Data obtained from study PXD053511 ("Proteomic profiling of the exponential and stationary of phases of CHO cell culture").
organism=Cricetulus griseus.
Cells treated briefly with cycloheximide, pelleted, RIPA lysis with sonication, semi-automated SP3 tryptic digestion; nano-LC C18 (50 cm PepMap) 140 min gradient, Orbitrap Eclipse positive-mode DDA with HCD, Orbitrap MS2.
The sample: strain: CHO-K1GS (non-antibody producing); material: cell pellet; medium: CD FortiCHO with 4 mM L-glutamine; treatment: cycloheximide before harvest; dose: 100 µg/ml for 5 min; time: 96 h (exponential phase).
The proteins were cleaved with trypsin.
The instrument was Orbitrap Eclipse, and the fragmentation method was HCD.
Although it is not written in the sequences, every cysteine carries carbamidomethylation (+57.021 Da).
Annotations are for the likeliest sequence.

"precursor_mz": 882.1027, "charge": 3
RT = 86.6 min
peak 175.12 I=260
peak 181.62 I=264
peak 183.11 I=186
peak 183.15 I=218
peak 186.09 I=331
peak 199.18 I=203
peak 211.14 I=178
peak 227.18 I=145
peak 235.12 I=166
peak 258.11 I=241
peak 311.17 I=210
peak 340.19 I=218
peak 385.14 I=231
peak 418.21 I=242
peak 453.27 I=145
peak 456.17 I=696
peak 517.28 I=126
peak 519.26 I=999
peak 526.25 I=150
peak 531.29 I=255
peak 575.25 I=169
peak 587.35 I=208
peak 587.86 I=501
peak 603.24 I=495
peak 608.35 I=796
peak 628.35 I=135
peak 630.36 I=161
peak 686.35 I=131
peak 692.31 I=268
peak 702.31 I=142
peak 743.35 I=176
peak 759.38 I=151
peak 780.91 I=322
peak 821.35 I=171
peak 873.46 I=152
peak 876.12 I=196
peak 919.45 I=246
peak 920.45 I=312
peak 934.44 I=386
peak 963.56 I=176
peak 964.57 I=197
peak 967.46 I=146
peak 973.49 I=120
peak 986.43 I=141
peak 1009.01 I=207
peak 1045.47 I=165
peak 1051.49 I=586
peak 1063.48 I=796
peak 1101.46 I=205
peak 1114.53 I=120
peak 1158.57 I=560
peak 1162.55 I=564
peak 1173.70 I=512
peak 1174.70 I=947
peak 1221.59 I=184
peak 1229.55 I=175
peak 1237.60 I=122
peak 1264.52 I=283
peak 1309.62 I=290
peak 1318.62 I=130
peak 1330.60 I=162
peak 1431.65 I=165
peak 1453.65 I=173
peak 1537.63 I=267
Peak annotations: 1051.49 y_9 | 526.25 y_9²⁺ | 1221.59 y_11 +GL | 973.49 y_18²⁺ | 1158.57 y_22²⁺ | 183.11 b_2-H2O | 311.17 b_3-H2O
Call: VTQPSGEEPALSNLGLPFSSFDHSK (low, 60%)
Neutral mass: 2643.286 Da
Likely co-fragmented peptide: GQFTTDFDFSVPGSMK (2+, m/z 882.40): 186.09 b_2 | 519.26 y_5 | 967.46 y_9 | 1114.53 y_10 | 1229.55 y_11 | 1330.60 y_12 | 1431.65 y_13